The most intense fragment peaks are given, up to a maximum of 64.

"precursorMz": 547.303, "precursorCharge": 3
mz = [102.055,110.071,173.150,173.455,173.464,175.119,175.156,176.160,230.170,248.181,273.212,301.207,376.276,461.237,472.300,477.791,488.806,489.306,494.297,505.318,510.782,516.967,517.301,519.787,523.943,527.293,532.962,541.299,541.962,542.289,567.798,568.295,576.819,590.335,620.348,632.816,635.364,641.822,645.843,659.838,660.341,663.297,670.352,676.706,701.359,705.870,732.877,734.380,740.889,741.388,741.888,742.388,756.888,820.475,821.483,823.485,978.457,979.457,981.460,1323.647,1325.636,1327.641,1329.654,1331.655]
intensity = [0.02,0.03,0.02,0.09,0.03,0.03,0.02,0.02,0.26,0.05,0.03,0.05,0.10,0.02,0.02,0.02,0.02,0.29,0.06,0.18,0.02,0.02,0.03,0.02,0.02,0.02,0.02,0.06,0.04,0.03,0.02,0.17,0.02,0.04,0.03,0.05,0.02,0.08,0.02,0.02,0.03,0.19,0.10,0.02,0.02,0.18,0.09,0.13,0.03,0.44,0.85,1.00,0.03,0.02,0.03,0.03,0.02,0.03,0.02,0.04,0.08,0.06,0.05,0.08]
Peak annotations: 376.276 y1, 505.318 y2, 620.348 y3, 489.306 y4^2+, 590.335 y6^2+, 670.352 y7^2+, 301.207 b1, 461.237 b2, 663.297 b4, 510.782 b5^2+, 568.295 b6^2+, 632.816 b7^2+, 273.212 a1, 541.299 prec-18^3+, 102.055 Imm-E, 230.170 cleaved tag
Suggested sequence: [+229.1629]-AC[+57.0215]SN[+0.9840]K[+229.1629]DEK[+229.1629] (0.99)
Explained intensity: 28% | Cleavages seen: 6 of 7 | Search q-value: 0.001

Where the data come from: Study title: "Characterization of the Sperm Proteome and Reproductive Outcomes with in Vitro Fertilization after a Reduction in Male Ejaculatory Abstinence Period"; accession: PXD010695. This sample is of Homo sapiens origin. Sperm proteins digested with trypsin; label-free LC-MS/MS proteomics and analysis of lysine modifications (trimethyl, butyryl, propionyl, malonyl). The sample: material: sperm from semen; clinical group: normal. Proteins were subjected to digestion with trypsin. Setup: Orbitrap Fusion, HCD.